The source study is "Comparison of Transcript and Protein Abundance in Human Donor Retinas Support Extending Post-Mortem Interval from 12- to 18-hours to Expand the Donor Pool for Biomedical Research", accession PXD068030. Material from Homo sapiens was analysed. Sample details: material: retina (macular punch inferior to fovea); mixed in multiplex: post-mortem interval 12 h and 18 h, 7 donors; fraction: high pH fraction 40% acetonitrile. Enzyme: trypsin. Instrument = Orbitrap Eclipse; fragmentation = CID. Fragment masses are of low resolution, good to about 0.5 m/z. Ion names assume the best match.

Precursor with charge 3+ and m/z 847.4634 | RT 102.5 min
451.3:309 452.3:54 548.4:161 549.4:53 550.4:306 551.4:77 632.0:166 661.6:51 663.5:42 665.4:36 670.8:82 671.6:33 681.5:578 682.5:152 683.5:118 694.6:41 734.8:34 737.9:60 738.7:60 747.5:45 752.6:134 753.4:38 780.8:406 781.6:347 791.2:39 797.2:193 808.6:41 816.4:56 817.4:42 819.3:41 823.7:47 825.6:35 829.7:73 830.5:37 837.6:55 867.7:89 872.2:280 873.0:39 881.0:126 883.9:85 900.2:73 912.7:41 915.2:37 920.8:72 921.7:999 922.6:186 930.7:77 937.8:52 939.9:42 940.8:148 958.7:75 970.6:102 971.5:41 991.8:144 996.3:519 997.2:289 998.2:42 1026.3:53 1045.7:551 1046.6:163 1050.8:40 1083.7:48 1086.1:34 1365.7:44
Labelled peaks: {"451.3": "y1", "452.3": "y1+i", "550.4": "y2", "551.4": "y2+i", "663.5": "y3-H2O", "670.8": "b9(2+)", "681.5": "y3", "682.5": "y3+i", "752.6": "b10(2+)", "780.8": "y4 or b11(2+)", "837.6": "b12(2+)", "867.7": "y5", "872.2": "b13-H2O(2+)", "881.0": "b13(2+)", "921.7": "b14-H2O(2+)", "970.6": "b6", "971.5": "b6+i", "996.3": "b15(2+)", "1045.7": "b16(2+)", "1083.7": "b7"}
Peptide: (tmtpro)-SC(cam)LTGFLQEYGLSVMVK(tmtpro) (confident)
PTMs: a TMTpro tag on the N-terminus, carbamidomethylation on C2 and a TMTpro tag on K17; Formula: C102[13C]14H188N22[15N]4O32S2; Calculated mass: 2539.3675 Da; Precursor mass error: +0.3 ppm; Intensity explained: 58%; Bond coverage: 9 of 16; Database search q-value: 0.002; Source protein: NEDD8-activating enzyme E1 regulatory subunit (NAE1, Q13564); Residues: 459-475; Order not fixed by the main ion series: S1-F6, Q8-E9, G11-L12